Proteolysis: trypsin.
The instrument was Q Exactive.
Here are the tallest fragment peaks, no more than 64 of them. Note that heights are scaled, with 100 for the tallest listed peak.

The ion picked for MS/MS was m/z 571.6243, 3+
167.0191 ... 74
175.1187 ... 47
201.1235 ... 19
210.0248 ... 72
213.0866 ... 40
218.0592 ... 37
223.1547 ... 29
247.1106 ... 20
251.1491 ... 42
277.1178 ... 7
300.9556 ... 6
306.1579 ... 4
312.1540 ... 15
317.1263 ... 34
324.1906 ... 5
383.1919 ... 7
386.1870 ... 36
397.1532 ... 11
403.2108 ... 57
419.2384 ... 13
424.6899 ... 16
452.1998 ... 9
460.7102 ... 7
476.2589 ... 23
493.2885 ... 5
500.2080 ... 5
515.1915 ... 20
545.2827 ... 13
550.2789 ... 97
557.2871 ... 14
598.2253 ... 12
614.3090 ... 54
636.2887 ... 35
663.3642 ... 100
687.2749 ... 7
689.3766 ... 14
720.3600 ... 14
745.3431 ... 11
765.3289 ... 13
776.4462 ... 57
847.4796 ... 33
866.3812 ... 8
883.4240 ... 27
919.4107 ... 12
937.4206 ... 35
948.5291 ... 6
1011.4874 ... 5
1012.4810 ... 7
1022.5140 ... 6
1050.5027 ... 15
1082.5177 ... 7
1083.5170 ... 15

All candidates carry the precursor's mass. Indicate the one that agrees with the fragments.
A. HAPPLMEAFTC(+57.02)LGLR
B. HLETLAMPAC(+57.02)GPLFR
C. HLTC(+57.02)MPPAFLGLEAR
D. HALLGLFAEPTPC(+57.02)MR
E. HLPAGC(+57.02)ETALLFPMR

The answer is E, HLPAGC(+57.02)ETALLFPMR. Matched fragment ions of the b and y series: 3 for A, 2 for B, 2 for C, 2 for D and 16 for E.

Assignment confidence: 99%
Fragment matches: {"y1+": 175.1187, "internal-GC(+57.02)": 218.0592, "a2+": 223.1547, "b2+": 251.1491, "y2+": 306.1579, "y3-NH3+": 386.1870, "y3+": 403.2108, "b4+": 419.2384, "b8-H2O++": 424.6899, "b5+": 476.2589, "internal-PAGC(+57.02)E": 515.1915, "y4+": 550.2789, "b6+": 636.2887, "y5+": 663.3642, "b7+": 765.3289, "y6+": 776.4462, "y7+": 847.4796, "b8+": 866.3812, "b9-H2O+": 919.4107, "b9+": 937.4206, "y8+": 948.5291, "b10+": 1050.5027}